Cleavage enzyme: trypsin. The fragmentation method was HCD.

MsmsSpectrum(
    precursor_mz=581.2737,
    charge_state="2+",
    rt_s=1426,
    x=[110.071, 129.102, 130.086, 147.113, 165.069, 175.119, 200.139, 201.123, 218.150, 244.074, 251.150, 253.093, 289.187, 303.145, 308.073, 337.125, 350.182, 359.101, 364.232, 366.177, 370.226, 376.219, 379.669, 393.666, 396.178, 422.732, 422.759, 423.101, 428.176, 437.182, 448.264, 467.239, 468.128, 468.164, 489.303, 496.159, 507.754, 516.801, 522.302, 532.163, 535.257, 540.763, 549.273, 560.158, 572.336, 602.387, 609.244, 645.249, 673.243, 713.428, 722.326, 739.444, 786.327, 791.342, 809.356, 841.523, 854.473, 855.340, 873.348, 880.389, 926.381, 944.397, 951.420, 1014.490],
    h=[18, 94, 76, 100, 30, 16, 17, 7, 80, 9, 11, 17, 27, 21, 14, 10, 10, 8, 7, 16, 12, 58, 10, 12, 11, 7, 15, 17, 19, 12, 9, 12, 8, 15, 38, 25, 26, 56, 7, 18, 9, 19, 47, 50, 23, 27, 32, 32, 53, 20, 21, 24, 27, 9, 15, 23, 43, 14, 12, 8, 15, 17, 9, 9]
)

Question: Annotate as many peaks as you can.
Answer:
110.07,Imm-H
129.10,y1-H2O
130.09,y1-NH3
147.11,y1
200.14,y2-H2O
201.12,y2-NH3
218.15,y2
244.07,b2-CH4SO
251.15,HL internal
253.09,DH internal
289.19,y3
308.07,b2
337.13,b5++
359.10,b3-CH4SO
364.23,HLI internal
366.18,DHL internal
370.23,y7++
376.22,y4
393.67,b6++
423.10,b3
428.18,b7-H2O++
437.18,b7++
489.30,y5
496.16,b4-CH4SO
507.75,y9++
532.16,a4
549.27,precursor-CH4SO++
560.16,b4
602.39,y6
609.24,b5-CH4SO
645.25,a5
673.24,b5
722.33,b6-CH4SO
739.44,y7
786.33,b6
809.36,b7-CH4SO
854.47,y8
855.34,b7-H2O
926.38,b8-H2O
944.40,b8

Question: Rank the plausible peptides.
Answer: M(ox)C(cam)DHLISAAK
ID confidence: 0.99

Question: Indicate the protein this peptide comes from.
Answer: Neurobeachin (NBEA, Q8NFP9), residues 2020 to 2029.